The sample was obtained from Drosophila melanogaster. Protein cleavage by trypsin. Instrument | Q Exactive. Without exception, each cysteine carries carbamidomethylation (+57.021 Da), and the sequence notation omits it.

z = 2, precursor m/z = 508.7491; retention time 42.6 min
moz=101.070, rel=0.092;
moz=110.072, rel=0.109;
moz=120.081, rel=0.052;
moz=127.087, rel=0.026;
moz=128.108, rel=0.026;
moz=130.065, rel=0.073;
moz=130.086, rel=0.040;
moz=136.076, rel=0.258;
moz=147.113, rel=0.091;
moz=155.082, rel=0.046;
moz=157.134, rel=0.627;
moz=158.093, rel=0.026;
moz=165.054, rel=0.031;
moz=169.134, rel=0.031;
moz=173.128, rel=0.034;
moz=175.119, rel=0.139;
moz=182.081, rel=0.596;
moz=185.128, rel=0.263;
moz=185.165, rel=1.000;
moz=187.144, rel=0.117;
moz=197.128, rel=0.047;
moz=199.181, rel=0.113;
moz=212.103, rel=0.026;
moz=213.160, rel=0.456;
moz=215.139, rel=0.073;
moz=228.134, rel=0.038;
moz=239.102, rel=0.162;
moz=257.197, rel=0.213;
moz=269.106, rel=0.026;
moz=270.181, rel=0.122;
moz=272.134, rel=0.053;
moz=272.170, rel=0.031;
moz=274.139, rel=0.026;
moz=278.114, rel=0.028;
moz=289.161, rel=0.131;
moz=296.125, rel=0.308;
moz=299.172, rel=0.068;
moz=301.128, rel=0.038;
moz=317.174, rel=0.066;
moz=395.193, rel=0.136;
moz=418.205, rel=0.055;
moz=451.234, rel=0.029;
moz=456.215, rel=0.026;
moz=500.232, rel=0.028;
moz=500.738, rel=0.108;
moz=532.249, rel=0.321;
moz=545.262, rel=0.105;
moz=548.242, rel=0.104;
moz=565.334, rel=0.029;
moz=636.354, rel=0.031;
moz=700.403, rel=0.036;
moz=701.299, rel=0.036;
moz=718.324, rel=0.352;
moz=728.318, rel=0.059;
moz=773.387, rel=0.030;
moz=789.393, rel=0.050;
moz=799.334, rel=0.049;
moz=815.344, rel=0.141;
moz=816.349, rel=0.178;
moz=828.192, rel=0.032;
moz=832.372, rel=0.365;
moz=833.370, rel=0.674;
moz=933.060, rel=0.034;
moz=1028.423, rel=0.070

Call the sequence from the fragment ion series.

In neutral form, the 2+ precursor at m/z 508.7491 has a mass of 1015.484 Da.

In the y series, reading runs from the C-terminus and begins at water plus a proton (19.018):
y1 175.119: +156.101 = R
y2 289.161: +114.042 = N
y3 418.205: +129.044 = E
y4 532.249: +114.044 = N
y5 718.324: +186.075 = W
y6 832.372: +114.048 = N
Last y ion to whole peptide (MH+): 184.12 = possibly A + L/I (order not shown)

b ladder (N-terminus first), start = proton (1.007):
b2 185.128: +184.121 = possibly A + L/I (order not shown)
b3 299.172: +114.044 = N

Sequence with mass gaps: {184.121}NWNENR.

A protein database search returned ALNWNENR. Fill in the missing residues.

AL accounts for the 184.121 gap (calc. 184.121).
Whole peptide: calculated 1015.484 Da, measured 1015.484.

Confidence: high
Assigned peaks: a2 at 157.134; y1-NH3 at 158.093; y1 at 175.119; b2 at 185.128; y2-NH3 at 272.134; y2 at 289.161; b3 at 299.172; y3 at 418.205; p-NH3²⁺ at 500.232; y4 at 532.249; y5-NH3 at 701.299; y5 at 718.324; y6-NH3 at 815.344; y6 at 832.372